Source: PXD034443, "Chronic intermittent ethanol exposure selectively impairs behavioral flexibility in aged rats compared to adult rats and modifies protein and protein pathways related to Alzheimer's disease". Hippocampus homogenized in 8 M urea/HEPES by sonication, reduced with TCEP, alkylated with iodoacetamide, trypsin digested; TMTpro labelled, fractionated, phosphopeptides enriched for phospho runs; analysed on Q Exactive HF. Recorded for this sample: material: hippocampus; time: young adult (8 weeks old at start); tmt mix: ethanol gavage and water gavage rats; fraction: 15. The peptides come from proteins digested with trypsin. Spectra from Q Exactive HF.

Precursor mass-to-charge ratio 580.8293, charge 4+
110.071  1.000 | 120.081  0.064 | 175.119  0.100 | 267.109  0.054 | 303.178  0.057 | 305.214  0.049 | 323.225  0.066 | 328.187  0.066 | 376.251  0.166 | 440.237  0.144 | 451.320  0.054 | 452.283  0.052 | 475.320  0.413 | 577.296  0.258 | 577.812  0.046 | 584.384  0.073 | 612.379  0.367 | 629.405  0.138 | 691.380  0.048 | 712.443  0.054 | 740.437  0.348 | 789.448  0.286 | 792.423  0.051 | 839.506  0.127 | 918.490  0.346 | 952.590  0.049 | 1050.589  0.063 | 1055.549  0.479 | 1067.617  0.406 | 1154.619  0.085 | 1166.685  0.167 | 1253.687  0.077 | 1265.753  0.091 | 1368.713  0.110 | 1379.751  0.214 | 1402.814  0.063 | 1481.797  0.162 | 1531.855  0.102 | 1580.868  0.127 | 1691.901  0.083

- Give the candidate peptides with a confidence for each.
    (+304.21)-AVHQVLDVVHEVLHHQR (0.99)

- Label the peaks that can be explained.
  110.071 -> H immonium, 175.119 -> y1, 267.109 -> int(HE), 303.178 -> y2, 305.214 -> tag ion, 328.187 -> int(VLD), 376.251 -> b1, 440.237 -> y3, 475.320 -> b2, 577.296 -> y4, 577.812 -> y9++, 584.384 -> a3, 612.379 -> b3, 712.443 -> a4, 740.437 -> b4, 789.448 -> y6, 839.506 -> b5, 918.490 -> y7, 952.590 -> b6, 1050.589 -> b7-NH3, 1055.549 -> y8, 1067.617 -> b7, 1154.619 -> y9, 1166.685 -> b8, 1253.687 -> y10, 1265.753 -> b9, 1368.713 -> y11, 1402.814 -> b10, 1481.797 -> y12, 1531.855 -> b11, 1580.868 -> y13, 1691.901 -> y14-NH3

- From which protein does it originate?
  Kalirin (Kalrn, P97924), residues 485 to 501.

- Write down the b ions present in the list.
  b1, b2, b3, b4, b5, b6, b7, b8, b9, b10 and b11.

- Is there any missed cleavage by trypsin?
  No.

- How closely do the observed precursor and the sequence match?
  The theoretical m/z is 580.8294, which gives an error of -0.2 ppm.